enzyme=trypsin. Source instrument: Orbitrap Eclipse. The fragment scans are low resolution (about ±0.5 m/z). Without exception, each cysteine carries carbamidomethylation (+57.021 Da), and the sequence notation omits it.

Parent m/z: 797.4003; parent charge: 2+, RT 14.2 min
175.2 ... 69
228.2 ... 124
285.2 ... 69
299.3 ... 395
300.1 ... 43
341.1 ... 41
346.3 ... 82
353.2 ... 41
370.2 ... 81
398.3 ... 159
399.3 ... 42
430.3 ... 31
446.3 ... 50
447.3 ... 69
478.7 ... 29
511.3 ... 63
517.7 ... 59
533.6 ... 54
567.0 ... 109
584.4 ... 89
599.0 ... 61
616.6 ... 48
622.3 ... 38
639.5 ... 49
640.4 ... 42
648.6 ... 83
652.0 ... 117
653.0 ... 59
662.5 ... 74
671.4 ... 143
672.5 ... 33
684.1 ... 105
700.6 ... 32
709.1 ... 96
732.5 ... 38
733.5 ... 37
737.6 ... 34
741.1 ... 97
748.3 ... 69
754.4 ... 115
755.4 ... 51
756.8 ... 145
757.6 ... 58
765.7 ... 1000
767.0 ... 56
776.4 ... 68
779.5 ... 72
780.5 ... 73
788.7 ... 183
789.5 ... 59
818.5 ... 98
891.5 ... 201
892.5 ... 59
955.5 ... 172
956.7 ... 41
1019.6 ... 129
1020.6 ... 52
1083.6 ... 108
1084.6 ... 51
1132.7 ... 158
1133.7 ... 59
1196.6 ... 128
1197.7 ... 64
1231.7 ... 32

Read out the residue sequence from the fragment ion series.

In neutral form, the 2+ precursor at m/z 797.4003 has a mass of 1592.786 Da.

y series, read from the C-terminus, starting from water plus a proton (19.018):
y1 175.2: +156.2 = R
y3 346.3: +171.1 = a mass that would fit G + N
y4 447.3: +101.0 = T
y5 584.4: +137.1 = H
y6 671.4: +87.0 = S
y7 818.5: +147.1 = a mass that would fit F, or M(+15.99)
y8 955.5: +137.0 = H
y9 1083.6: +128.1 = K/Q
y10 1196.6: +113.0 = L/I
MH+ exceeds the last y ion by 397.2, corresponding to a gap that this step does not resolve

b series read N-terminus first; origin at a proton (1.007):
b2 228.2: +227.2 = a mass that would fit A + R, or K/Q + V, or L/I + N
b3 299.3: +71.1 = A
b4 398.3: +99.0 = V
b5 511.3: +113.0 = L/I
b6 639.5: +128.2 = K/Q
b7 776.4: +136.9 = H

So far the sequence reads [227.2 Da]AVL(K/Q)H[147.1 Da]SHT[171.1 Da]R, with masses in place of the unread parts. Read L as L or I.

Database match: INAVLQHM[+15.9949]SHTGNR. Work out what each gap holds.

227.2: IN, 227.127 by calculation
147.1: M[+15.9949], 147.035 by calculation
171.1: GN, 171.064 by calculation
Total: 1592.784 Da calculated, 1592.786 Da from the precursor.

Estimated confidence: 99%
Fragment annotation: 175.2 y1; 228.2 b2; 299.3 b3; 346.3 y3; 370.2 a4; 398.3 b4; 399.3 b4 iso1; 430.3 y4-NH3; 447.3 y4; 511.3 b5; 584.4 y5; 599.0 y10++; 639.5 b6; 648.6 y11++; 671.4 y6; 672.5 y6 iso1; 684.1 y12++; 741.1 y13++; 776.4 b7; 788.7 parent-H2O++; 818.5 y7; 955.5 y8; 956.7 y8 iso1; 1083.6 y9; 1084.6 y9 iso1; 1196.6 y10; 1197.7 y10 iso1; 1231.7 b11-NH3